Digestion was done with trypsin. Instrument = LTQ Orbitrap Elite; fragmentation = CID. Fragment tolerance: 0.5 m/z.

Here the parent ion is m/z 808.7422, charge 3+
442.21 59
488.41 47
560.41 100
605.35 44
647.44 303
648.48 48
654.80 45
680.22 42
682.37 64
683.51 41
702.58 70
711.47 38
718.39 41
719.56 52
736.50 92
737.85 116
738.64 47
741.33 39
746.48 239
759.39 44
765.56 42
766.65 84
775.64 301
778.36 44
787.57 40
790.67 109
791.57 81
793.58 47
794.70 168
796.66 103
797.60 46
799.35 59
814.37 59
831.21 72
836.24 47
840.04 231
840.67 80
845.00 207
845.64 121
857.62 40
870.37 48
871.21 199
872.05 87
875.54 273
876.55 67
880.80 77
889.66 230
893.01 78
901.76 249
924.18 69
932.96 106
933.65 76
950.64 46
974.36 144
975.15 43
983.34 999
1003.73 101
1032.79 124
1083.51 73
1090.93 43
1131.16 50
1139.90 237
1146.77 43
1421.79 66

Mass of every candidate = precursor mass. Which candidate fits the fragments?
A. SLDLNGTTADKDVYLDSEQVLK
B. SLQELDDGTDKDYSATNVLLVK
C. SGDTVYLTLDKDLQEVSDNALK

Candidate C. A count of matched b and y ions gives 4 for A, 3 for B and 23 for C.

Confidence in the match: very high
Explained peaks:
m/z 442.21: b5-H2O
m/z 560.41: y5
m/z 605.35: b6-H2O
m/z 647.44: y6
m/z 648.48: y6 13C
m/z 711.47: b13++
m/z 718.39: b7-H2O
m/z 736.50: b7
m/z 737.85: y13++
m/z 746.48: y7
m/z 766.65: b14-H2O++
m/z 775.64: b14++
m/z 794.70: y14++
m/z 840.04: b15++
m/z 845.00: y15++
m/z 857.62: y8-H2O
m/z 875.54: y8
m/z 876.55: y8 13C
m/z 889.66: b16++
m/z 901.76: y16++
m/z 932.96: b17++
m/z 950.64: b9
m/z 983.34: y17++
m/z 1003.73: y9
m/z 1032.79: y18++
m/z 1139.90: b21++
m/z 1421.79: b13